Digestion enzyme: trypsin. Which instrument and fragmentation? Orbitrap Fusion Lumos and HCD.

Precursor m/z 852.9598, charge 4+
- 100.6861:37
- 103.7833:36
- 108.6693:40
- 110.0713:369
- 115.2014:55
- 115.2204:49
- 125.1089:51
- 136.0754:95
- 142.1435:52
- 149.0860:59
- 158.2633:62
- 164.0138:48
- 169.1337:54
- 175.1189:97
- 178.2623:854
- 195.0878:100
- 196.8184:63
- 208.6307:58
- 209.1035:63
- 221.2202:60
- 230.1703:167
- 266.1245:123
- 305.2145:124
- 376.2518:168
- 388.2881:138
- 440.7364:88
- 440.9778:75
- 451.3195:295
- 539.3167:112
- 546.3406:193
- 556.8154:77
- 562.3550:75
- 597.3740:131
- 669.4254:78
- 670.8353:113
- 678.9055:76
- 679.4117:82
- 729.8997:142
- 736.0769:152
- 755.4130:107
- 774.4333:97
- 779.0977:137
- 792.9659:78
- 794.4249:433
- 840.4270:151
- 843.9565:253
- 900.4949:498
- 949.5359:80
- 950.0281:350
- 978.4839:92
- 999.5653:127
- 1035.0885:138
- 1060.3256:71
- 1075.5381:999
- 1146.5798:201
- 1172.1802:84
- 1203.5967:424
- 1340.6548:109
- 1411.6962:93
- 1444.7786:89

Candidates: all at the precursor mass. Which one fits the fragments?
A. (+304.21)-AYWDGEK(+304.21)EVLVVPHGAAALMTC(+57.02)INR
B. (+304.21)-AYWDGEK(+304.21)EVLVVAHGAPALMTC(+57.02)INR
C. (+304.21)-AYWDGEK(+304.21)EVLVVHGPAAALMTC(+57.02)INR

(+304.21)-AYWDGEK(+304.21)EVLVVAHGAPALMTC(+57.02)INR (B).

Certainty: 99%
Fragment annotation: 175.1189 [y1] | 978.4839 [y8] | 1075.5381 [y9] | 1146.5798 [y10] | 1203.5967 [y11] | 1340.6548 [y12] | 670.8353 [y12++] | 1411.6962 [y13] | 376.2518 [b1] | 539.3167 [b2] | 840.4270 [b4] | 729.8997 [b7++] | 794.4249 [b8++] | 843.9565 [b9++] | 900.4949 [b10++] | 950.0281 [b11++] | 999.5653 [b12++] | 1035.0885 [b13++] | 736.0769 [b14+++] | 195.0878 [int. HG] | 209.1035 [int. AH] | 266.1245 [int. AHG] | 562.3550 [int. EK(+304.21)] | 110.0713 [imm. H] | 136.0754 [imm. Y] | 305.2145 [cleaved tag]